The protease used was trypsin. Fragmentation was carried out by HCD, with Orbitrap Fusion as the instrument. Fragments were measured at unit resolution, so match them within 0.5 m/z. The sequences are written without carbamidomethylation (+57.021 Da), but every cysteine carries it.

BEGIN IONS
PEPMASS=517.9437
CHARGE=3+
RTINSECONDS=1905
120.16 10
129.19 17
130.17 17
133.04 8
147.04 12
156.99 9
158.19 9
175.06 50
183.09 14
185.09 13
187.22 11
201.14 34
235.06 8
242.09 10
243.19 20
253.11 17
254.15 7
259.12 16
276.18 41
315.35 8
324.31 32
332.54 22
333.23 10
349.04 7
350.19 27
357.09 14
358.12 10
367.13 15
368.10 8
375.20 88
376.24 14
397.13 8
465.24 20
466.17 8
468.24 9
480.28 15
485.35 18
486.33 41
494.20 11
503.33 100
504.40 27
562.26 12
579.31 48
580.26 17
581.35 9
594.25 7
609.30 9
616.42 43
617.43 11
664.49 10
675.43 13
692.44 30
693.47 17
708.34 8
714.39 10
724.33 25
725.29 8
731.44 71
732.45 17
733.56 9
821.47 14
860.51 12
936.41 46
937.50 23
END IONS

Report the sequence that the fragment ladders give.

The precursor ion (m/z 517.9437, charge 3+) has a neutral mass of 1550.809 Da.

y ladder (C-terminus first), start = water + proton (19.018):
y1 175.06: +156.04 = R
y2 276.18: +101.12 = T
y3 375.20: +99.02 = V
y4 503.33: +128.13 = K/Q
y5 616.42: +113.09 = L/I
y6 731.44: +115.02 = D
y7 860.51: +129.07 = E
Whole peptide (MH+) minus the last y ion: 691.31 = an open gap

Start at 1.007 (a proton) and follow the b series from the N-terminus:
b? 350.19: +349.18 = a gap that could be W + Y
b? 465.24: +115.05 = D
b? 579.31: +114.07 = N
b? 692.44: +113.13 = L/I
b? 821.47: +129.03 = E
b? 936.41: +114.94 = D

Result: [gap 349.18]DNLEDL(K/Q)VTR, incomplete where a mass is shown. Each L may be isoleucine.

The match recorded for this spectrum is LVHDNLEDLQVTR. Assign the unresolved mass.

349.18 = LVH (calculated 349.211)
The peptide's calculated mass is 1550.805 Da.

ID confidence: 0.99
Peak labels:
  175.06 y1
  185.09 a2
  259.12 y2-NH3
  276.18 y2
  350.19 b3
  375.20 y3
  376.24 y3 isotope
  465.24 b4
  466.17 b4 isotope
  503.33 y4
  504.40 y4 isotope
  562.26 b5-NH3
  579.31 b5
  580.26 b5 isotope
  616.42 y5
  617.43 y5 isotope
  692.44 b6
  693.47 b6 isotope
  714.39 y6-NH3
  731.44 y6
  732.45 y6 isotope
  821.47 b7
  860.51 y7
  936.41 b8
  937.50 b8 isotope